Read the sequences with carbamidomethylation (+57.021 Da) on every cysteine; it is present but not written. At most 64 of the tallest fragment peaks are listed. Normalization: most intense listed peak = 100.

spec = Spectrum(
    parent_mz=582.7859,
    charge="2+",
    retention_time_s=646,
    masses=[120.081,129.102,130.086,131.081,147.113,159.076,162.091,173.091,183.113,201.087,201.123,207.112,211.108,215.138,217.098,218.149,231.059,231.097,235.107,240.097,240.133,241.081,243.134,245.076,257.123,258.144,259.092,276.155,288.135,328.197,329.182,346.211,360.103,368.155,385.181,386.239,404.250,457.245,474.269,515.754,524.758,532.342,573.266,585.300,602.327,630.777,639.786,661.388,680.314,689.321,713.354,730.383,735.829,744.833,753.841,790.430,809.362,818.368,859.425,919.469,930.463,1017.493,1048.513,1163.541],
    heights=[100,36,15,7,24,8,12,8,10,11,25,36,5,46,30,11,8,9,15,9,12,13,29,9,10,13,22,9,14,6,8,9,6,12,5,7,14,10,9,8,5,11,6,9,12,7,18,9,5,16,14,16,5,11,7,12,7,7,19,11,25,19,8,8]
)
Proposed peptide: FSAEQQQQAK
Conf.: almost certain
Modifications: none; Molecular formula: C49H77N15O18; Theoretical neutral mass: 1163.5571 Da; Precursor mass error: +0.1 ppm; Bond coverage: 9 of 9; Measured neutral mass: 1163.557 Da
Annotation: 147.113 = y1, 218.149 = y2, 346.211 = y3, 474.269 = y4, 602.327 = y5, 730.383 = y6, 859.425 = y7, 930.463 = y8, 1017.493 = y9, 235.107 = b2, 129.102 = y1-H2O, 130.086 = y1-NH3, 201.123 = y2-NH3, 328.197 = y3-H2O, 329.182 = y3-NH3, 457.245 = y4-NH3, 585.300 = y5-NH3, 713.354 = y6-NH3, 217.098 = b2-H2O, 288.135 = b3-H2O, 207.112 = a2, 131.081 = int. SA-CO, 159.076 = int. SA, 173.091 = int. AE-CO, 201.087 = int. AE, 257.123 = int. QQ, 385.181 = int. QQQ, 120.081 = imm. F

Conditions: The sample was digested using trypsin. For these measurements the instrument was Q Exactive and fragmentation was done by HCD.